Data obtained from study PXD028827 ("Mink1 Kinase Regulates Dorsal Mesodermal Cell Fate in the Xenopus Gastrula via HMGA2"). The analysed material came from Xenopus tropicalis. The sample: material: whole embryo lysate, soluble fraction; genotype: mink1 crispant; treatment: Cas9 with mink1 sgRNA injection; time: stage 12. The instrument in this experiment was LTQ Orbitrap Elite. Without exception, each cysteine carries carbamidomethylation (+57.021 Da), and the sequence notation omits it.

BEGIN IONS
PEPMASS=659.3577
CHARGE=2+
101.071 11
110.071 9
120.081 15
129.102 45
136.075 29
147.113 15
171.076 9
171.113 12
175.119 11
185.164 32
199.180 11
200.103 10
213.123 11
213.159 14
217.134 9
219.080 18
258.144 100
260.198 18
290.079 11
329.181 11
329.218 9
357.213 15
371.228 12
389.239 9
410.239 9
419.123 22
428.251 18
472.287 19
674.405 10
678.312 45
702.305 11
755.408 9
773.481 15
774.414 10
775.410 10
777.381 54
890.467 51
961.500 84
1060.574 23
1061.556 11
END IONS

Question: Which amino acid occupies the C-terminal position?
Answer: K, lysine.

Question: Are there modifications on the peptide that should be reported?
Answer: None.

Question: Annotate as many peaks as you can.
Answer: 258.144 = b3, 961.500 = y8, 777.381 = y6, 890.467 = y7, 129.102 = y1-H2O, 678.312 = y5, 185.164 = int. LV-CO, 1060.574 = y9, 419.123 = int. CEE, 428.251 = b5, 260.198 = y2, 147.113 = y1, 357.213 = b4, 213.159 = int. LV, 171.113 = int. GL, 371.228 = y3-H2O, 290.079 = int. CE, 410.239 = b5-H2O, 389.239 = y3, 329.218 = a4

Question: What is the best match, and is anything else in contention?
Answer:
- SGLVALVCEELK: 99%

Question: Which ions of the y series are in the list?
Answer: y1, y2, y3, y5, y6, y7, y8 and y9.

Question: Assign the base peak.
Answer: At m/z 258.144: b3, corresponding to the first 3 residues (SGL), charge 1+.

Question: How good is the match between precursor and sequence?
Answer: The calculated m/z is 659.3578, so the error is -0.1 ppm.

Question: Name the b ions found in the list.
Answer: b3, b4 and b5.